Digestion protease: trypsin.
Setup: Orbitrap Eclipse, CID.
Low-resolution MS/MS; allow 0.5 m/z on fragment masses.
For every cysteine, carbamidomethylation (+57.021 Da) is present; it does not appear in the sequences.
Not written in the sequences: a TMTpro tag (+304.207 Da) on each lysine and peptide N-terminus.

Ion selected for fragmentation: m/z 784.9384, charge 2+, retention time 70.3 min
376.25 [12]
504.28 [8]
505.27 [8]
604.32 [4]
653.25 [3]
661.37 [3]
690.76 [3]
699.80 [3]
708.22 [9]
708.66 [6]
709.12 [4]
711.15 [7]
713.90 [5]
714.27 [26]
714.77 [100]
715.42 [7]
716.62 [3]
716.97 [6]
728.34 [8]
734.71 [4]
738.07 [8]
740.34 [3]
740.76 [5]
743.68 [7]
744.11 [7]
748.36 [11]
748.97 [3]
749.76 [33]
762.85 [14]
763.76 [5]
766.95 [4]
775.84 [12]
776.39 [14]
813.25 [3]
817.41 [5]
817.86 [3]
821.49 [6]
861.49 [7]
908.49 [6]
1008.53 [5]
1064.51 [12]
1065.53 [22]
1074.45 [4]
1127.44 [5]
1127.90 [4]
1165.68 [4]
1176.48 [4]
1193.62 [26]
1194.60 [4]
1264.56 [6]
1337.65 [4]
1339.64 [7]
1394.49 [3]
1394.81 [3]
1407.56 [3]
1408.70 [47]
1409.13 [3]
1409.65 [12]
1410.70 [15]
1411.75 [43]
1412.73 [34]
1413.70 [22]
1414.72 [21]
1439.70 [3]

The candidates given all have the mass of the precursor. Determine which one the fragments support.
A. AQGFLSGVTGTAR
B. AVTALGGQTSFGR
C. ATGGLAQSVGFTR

It's A: AQGFLSGVTGTAR.

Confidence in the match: 99%
Annotated peaks: {"y12": 1193.62, "y11": 1065.53, "b8": 1064.51, "precursor-H2O^2+": 775.84, "b1": 376.25, "y8": 748.36, "b4": 708.22, "b2": 504.28, "y9": 861.49, "b6": 908.49, "b5": 821.49, "y10": 1008.53, "y12 M+1": 1194.60, "y6": 604.32, "y12-NH3": 1176.48, "b9": 1165.68, "b12": 1394.81, "y7": 661.37}